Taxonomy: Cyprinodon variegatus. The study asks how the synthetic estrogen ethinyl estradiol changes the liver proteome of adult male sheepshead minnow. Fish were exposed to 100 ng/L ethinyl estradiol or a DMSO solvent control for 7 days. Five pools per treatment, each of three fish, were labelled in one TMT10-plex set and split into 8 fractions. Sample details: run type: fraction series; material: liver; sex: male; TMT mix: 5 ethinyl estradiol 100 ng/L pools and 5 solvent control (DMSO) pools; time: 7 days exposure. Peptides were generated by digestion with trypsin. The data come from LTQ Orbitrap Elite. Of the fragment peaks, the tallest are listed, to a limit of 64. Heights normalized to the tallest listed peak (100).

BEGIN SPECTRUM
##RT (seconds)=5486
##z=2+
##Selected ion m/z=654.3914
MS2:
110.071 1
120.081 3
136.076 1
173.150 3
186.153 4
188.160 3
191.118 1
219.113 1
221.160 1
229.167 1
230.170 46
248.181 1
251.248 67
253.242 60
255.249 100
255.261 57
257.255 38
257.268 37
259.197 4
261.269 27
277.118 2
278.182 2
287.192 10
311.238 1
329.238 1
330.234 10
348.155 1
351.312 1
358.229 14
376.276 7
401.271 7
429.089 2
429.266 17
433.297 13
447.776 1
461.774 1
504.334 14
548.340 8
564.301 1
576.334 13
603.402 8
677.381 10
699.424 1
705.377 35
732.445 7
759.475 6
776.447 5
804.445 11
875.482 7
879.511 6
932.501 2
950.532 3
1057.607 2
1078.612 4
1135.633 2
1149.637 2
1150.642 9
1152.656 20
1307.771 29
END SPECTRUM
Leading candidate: [+229.1629]-GAAFEVAGK[+229.1629] [0.99]
Precursor mass error: +2.4 ppm
Matched intensity: 38%
Backbone bonds with an ion: 8 of 8
Precursor neutral mass: 1306.768 Da
Fragment ions: 230.170 (whole tag), 705.377 (b5), 1307.771 (prec), 429.266 (b3), 504.334 (y3), 358.229 (b2), 433.297 (y2), 576.334 (b4), 804.445 (b6), 330.234 (a2), 677.381 (a5), 287.192 (b1), 603.402 (y4), 548.340 (a4), 376.276 (y1), 401.271 (a3), 732.445 (y5), 875.482 (b7), 879.511 (y6), 776.447 (a6), 259.197 (a1), 120.081 (imm(F)), 932.501 (b8), 348.155 (internal-AFE)